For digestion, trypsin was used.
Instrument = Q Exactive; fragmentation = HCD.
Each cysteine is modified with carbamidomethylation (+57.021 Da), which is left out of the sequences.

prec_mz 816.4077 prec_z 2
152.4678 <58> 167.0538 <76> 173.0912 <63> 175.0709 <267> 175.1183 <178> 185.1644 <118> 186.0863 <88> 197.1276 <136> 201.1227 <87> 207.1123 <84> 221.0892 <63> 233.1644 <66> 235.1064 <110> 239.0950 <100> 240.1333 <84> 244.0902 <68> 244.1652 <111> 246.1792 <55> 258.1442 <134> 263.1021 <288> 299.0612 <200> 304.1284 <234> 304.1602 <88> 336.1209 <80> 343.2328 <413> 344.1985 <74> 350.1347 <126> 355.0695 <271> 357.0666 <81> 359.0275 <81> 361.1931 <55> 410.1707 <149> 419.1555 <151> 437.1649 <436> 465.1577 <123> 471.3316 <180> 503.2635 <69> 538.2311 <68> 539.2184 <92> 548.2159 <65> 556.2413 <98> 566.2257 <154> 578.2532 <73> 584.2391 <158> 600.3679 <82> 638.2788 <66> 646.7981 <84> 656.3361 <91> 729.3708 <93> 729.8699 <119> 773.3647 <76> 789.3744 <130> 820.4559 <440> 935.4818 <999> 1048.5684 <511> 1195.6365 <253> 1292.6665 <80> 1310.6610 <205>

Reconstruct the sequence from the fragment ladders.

Precursor at m/z 816.4077 and 2+, hence neutral mass 1630.801 Da.

y series, read from the C-terminus, beginning at water plus a proton (19.018):
y2 246.1792: +227.1614 = a gap that may be K + V (this step gives no order)
y3 343.2328: +97.0536 = P
y4 471.3316: +128.0988 = K
y5 600.3679: +129.0363 = E
y7 820.4559: +220.0880 = a gap that may be G + Y (this step gives no order)
y8 935.4818: +115.0259 = D
y9 1048.5684: +113.0866 = L/I
y10 1195.6365: +147.0681 = F
y11 1310.6610: +115.0245 = D
Last y -> MH+ (whole peptide): 321.15 = unidentified residues

b series, N-terminal end first, starting from the mass of a proton (1.007):
b2 175.0709: +174.0636 = a mass that would fit S + S
b4 437.1649: +262.0940 = a gap that may be D + F, or M + M (this step gives no order)
b5 584.2391: +147.0742 = F

Joining the ladders at b 175.0709 and y 1310.6610: 147.08 = F

Reading, N- to C-terminus: [174.0636 Da]FDFLD[220.0880 Da]EKP[227.1614 Da] (unresolved stretches are given as masses). L is written for L/I.

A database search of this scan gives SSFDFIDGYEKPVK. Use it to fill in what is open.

174.0636 Da is SS, whose residues add up to 174.064.
220.0880 Da is GY, whose residues add up to 220.085.
227.1614 Da is VK, whose residues add up to 227.163.
Whole peptide: calculated 1630.788 Da, measured 1630.801.

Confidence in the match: 90%
Explained peaks:
- y(2), 246.1792
- y(3), 343.2328
- y(4), 471.3316
- y(5), 600.3679
- y(7), 820.4559
- y(8), 935.4818
- y(9), 1048.5684
- y(10), 1195.6365
- y(11), 1310.6610
- y(12) 2+, 729.3708
- b(2), 175.0709
- b(4), 437.1649
- b(5), 584.2391
- y(11)-H2O, 1292.6665
- b(3)-H2O, 304.1284
- b(4)-H2O, 419.1555
- b(5)-H2O, 566.2257
- a(5), 556.2413
- internal PV, 197.1276
- internal SF-CO, 207.1123
- internal SF, 235.1064
- internal EK-H2O, 240.1333
- internal EK, 258.1442
- internal FD, 263.1021
- internal DGY, 336.1209
- internal SFD, 350.1347
- internal FDF, 410.1707
- internal DGYE, 465.1577
- y(12) 2+ M+1, 729.8699